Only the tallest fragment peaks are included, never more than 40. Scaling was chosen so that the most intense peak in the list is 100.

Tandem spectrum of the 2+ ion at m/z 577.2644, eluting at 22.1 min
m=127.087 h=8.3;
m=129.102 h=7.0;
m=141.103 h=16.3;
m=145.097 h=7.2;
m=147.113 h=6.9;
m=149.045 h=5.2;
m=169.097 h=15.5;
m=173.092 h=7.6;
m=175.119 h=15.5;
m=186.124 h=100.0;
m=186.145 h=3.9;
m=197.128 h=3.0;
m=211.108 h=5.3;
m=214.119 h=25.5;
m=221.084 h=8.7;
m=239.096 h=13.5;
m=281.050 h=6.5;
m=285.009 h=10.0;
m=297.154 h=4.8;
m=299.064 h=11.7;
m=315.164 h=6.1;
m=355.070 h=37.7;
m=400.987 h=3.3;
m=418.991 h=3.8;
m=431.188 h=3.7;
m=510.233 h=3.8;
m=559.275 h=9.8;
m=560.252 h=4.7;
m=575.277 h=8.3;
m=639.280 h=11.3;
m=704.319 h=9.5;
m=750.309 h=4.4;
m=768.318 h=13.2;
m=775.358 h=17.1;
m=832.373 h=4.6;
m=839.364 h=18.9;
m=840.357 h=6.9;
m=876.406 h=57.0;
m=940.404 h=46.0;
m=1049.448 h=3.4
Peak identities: 145.097: int(TA-CO) | 173.092: int(TA) | 175.119: y1 | 186.124: a2 | 214.119: b2 | 297.154: b3-H2O | 315.164: b3 | 510.233: y4 | 575.277: y5-CH4SO | 639.280: y5 | 704.319: y6-CH4SO | 750.309: y6-H2O | 768.318: y6 | 775.358: y7-CH4SO | 839.364: y7 | 876.406: y8-CH4SO | 940.404: y8
Call: NVTAEEM[Oxidation]TSR 99%
Modified residues: oxidation on M7
Mass error: +5.3 ppm
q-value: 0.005
Neutral mass: 1152.514 Da

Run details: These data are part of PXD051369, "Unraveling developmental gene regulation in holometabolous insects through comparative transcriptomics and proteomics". The sample analysed here came from Bombyx mori. Sample conditions: material: whole animal; time: egg, freshly laid (white); stage: egg. Digestion was done with trypsin. Which instrument and fragmentation? Orbitrap Exploris 480 and HCD.